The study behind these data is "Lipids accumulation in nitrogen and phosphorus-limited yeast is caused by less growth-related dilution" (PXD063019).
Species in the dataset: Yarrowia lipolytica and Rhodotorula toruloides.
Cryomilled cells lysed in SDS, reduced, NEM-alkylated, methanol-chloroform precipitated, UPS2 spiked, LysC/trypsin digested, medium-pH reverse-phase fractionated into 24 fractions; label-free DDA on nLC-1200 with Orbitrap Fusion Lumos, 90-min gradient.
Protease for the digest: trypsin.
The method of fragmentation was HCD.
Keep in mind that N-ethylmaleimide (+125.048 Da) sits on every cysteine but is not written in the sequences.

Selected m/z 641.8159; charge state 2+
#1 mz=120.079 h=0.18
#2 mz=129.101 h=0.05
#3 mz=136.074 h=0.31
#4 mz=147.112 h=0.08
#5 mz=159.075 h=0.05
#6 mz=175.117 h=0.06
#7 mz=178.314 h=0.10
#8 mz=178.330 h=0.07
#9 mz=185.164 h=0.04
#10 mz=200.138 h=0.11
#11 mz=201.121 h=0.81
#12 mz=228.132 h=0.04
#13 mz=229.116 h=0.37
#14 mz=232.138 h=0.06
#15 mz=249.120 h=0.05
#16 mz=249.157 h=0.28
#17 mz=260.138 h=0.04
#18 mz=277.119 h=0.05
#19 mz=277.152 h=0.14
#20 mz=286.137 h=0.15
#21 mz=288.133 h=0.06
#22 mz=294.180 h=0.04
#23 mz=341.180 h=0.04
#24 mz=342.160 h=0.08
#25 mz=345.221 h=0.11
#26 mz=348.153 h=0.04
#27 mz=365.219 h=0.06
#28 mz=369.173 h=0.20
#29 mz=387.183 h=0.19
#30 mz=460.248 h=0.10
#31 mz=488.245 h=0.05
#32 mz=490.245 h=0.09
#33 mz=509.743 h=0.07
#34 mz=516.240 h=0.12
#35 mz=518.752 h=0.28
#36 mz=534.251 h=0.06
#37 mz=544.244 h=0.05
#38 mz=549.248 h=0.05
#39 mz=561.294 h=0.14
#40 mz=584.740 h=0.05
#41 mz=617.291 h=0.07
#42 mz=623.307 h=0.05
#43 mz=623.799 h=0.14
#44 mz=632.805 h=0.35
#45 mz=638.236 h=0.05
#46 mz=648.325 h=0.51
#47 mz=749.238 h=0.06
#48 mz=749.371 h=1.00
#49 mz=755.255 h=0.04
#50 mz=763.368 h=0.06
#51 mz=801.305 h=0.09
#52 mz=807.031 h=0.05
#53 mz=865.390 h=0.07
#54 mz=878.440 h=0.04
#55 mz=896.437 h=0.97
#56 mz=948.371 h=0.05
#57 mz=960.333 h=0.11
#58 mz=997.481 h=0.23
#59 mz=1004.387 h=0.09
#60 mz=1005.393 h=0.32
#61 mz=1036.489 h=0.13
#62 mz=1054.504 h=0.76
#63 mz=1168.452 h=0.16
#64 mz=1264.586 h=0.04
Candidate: DLGTFTSTDLGR - 99%
Mods: none
Elemental formula: C54H87N15O21
Precursor error: -2.2 ppm
Matched intensity: 68%
Backbone bonds with an ion: 10 of 11
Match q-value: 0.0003
Stretches of unproven order: D1-L2
Ions assigned:
  120.08 immonium F
  159.08 internal-GT
  175.12 y1
  201.12 a2
  229.12 b2
  232.14 y2
  249.12 internal-TF
  286.14 b3
  345.22 y3
  369.17 b4-H2O
  387.18 b4
  460.25 y4
  490.25 y9-H2O++
  516.24 b5-H2O
  518.75 y10-H2O++
  534.25 b5
  561.29 y5
  617.29 b6-H2O
  632.81 parent-H2O++
  648.33 y6
  749.37 y7
  896.44 y8
  997.48 y9
  1036.49 y10-H2O
  1054.50 y10